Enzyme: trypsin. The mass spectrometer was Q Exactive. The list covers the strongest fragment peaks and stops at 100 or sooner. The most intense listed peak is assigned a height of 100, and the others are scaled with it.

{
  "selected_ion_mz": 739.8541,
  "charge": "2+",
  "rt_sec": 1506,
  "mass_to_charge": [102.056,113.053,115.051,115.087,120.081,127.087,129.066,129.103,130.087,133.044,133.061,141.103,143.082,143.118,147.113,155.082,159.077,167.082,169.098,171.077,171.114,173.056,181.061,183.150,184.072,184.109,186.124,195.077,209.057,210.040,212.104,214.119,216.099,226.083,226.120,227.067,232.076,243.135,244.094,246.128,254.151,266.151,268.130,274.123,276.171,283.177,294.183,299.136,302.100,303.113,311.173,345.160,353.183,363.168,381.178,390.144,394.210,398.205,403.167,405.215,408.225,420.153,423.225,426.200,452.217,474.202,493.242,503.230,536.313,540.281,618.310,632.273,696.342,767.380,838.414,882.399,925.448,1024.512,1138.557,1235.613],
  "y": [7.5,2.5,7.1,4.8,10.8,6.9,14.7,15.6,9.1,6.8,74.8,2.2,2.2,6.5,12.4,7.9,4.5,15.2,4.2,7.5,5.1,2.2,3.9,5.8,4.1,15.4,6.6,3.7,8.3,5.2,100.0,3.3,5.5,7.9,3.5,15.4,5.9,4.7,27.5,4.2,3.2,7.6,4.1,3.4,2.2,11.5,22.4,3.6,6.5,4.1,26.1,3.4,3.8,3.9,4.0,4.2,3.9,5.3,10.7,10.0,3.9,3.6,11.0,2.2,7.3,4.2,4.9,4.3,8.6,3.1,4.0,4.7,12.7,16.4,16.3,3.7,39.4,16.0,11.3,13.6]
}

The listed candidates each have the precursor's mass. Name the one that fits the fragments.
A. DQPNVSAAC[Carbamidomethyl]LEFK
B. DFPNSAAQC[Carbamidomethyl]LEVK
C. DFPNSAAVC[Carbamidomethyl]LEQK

Option A: DQPNVSAAC[Carbamidomethyl]LEFK.

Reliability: 99%
Fragment ions:
147.113	y1
294.183	y2
423.225	y3
536.313	y4
696.342	y5
767.380	y6
838.414	y7
925.448	y8
1024.512	y9
1138.557	y10
1235.613	y11
618.310	y11^2
244.094	b2
129.103	y1-H2O
130.087	y1-NH3
276.171	y2-H2O
405.215	y3-H2O
226.083	b2-H2O
227.067	b2-NH3
216.099	a2
303.113	internal-AAC[Carbamidomethyl]
311.173	internal-PNV
345.160	internal-AC[Carbamidomethyl]L
390.144	internal-SAAC[Carbamidomethyl]
398.205	internal-PNVS
403.167	internal-C[Carbamidomethyl]LE
474.202	internal-AC[Carbamidomethyl]LE
540.281	internal-PNVSAA
102.056	imm. E
120.081	imm. F
133.044	imm. C(cam)